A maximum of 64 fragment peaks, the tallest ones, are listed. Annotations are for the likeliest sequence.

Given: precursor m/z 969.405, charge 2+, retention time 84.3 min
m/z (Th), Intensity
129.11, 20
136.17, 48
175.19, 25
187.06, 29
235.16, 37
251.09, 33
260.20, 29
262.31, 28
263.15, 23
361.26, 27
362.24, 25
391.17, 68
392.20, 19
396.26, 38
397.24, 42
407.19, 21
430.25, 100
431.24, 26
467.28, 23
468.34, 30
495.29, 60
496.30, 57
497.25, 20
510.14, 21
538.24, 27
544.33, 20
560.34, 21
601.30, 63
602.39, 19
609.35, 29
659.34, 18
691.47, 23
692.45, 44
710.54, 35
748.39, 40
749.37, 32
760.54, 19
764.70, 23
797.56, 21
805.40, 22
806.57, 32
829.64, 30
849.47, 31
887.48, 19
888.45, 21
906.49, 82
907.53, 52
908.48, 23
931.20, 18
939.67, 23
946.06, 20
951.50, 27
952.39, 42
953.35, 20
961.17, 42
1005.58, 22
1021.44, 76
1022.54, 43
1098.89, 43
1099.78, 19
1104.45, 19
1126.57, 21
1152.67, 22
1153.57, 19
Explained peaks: y1 at 175.19; y2 at 262.31; y4 at 430.25; y5 at 544.33; y6 at 601.30; y7 at 748.39; y8 at 849.47; y9 at 906.49; y10 at 1021.44; b3 at 391.17; b4 at 538.24; y9-H2O at 888.45; a2 at 235.16; a4 at 510.14; b3 iso1 at 392.20; y4 iso1 at 431.24; y6 iso1 at 602.39; y9 iso1 at 907.53; y10 iso1 at 1022.54
Rank 1: MMQFM[+15.9949]TMDGTFGNPASR
Estimated confidence: medium
Could also be: MMQFMTM[+15.9949]DGTFGNPASR, very low
Measured neutral mass: 1936.795 Da

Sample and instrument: Peptides were produced with trypsin as the protease. Precursors were fragmented using HCD; instrument: Orbitrap Fusion. Fragment masses are of low resolution, good to about 0.5 m/z.